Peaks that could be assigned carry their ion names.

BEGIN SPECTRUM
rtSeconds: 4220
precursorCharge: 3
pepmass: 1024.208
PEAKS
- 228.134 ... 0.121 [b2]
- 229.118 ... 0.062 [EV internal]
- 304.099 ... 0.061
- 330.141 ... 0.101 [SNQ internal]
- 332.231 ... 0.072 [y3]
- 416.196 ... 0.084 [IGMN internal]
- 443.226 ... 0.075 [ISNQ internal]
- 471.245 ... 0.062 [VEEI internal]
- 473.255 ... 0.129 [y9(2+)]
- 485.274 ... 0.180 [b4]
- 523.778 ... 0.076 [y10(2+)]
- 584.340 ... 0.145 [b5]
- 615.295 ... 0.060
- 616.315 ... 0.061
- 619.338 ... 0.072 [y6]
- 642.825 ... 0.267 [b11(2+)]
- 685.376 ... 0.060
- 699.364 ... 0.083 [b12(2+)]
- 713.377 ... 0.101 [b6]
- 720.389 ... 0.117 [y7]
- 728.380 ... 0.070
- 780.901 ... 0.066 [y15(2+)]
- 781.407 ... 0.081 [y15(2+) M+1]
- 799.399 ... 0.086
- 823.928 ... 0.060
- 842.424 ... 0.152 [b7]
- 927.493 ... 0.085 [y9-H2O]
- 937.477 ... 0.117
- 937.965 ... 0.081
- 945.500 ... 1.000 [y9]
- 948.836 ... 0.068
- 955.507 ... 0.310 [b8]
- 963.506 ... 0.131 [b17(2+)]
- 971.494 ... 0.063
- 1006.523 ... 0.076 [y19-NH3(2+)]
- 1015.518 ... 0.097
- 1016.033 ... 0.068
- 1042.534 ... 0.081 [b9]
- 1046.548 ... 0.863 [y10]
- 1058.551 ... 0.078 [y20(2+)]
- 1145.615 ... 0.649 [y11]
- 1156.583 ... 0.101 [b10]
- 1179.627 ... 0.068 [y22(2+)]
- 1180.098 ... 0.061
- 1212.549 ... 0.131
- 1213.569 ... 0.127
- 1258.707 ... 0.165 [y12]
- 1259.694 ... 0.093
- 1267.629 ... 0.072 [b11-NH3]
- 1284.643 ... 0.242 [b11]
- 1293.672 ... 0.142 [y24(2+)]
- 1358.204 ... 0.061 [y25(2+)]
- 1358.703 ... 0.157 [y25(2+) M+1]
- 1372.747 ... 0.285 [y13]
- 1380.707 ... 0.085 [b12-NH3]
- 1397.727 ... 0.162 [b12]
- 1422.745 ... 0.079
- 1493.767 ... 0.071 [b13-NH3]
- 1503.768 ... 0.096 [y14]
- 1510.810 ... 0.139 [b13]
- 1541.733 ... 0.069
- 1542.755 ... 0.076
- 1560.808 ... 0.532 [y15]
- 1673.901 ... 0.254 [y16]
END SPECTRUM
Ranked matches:
1. NLKEVEEISNQIIGMNLVTPQTSAEGKK | very high
Elemental formula: C131H224N36O46S | Backbone bonds with an ion: 21 of 27 | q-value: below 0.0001 | Measured neutral mass: 3069.602 Da | Order not fixed by the main ion series: N1-L2, P20-Q21, S23-E25, G26-K28

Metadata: Taxon: Maribacter sp. MAR_2009_72. The sample: strain: MAR_2009_72 (DSM 29384); material: cells; medium: HaHa_100V with 0.3 g/L casamino acids; treatment: galactose; dose: 2 g/L; time: harvest at OD600 0.25. Peptides were generated by digestion with trypsin. Mass spectrometer: Q Exactive HF. Fragmentation method: HCD.